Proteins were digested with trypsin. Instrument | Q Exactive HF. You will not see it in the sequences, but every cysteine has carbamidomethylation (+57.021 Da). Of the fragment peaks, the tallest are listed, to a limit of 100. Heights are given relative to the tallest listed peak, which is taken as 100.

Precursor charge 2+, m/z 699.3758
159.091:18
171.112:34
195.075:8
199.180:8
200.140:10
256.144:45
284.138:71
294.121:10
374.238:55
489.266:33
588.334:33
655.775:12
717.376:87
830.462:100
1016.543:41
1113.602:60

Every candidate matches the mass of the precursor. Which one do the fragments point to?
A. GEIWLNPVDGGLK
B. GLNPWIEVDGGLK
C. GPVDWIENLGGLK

Pick B, GLNPWIEVDGGLK.

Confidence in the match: 99%
Marked peaks:
W immonium: 159.091
b_2+: 171.112
internal PW-CO: 256.144
internal PW: 284.138
y_4+: 374.238
y_5+: 489.266
y_6+: 588.334
y_7+: 717.376
y_8+: 830.462
y_9+: 1016.543
y_10+: 1113.602